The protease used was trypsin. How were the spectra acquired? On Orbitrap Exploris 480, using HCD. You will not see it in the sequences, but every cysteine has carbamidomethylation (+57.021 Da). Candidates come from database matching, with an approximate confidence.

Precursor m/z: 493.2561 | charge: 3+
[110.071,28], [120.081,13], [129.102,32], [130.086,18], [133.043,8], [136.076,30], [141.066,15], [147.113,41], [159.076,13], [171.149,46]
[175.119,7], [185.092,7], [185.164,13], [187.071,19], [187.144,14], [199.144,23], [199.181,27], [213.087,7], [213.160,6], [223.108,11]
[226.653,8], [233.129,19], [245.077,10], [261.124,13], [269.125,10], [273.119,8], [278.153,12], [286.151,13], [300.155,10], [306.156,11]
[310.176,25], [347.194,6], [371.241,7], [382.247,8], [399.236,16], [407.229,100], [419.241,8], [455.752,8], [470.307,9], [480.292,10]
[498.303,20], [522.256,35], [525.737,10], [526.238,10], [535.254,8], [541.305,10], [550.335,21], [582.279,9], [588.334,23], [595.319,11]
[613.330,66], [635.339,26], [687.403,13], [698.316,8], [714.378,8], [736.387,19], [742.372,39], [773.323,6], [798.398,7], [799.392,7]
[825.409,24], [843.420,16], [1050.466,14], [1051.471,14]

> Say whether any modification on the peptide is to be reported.
Modifications to report: none.

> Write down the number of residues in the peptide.
Number of residues: 12.

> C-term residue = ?
K, lysine.

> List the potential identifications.
- ERLVDETIDPYK [firm]

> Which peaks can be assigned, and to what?
| m/z | ion |
|---|---|
| 129.102 | y1-18 |
| 130.086 | y1-17 |
| 136.076 | Imm-Y |
| 147.113 | y1 |
| 185.092 | internal DP-28 |
| 185.164 | internal LV-28 |
| 213.087 | internal DP |
| 213.160 | internal LV |
| 233.129 | internal PY-28 |
| 245.077 | internal DE |
| 261.124 | internal PY |
| 269.125 | b2-17 |
| 286.151 | b2 |
| 310.176 | y2 |
| 371.241 | a3 |
| 399.236 | b3 |
| 407.229 | y3 |
| 470.307 | a4 |
| 480.292 | b4-18 |
| 498.303 | b4 |
| 522.256 | y4 |
| 595.319 | b5-18 |
| 613.330 | b5 |
| 635.339 | y5 |
| 714.378 | a6 |
| 736.387 | y6 |
| 742.372 | b6 |
| 825.409 | b7-18 |
| 843.420 | b7 |

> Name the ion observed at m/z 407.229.
Assignment for m/z 407.229: y3, i.e. the last 3 residues (PYK), charge 1+.

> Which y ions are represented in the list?
y1, y2, y3, y4, y5 and y6.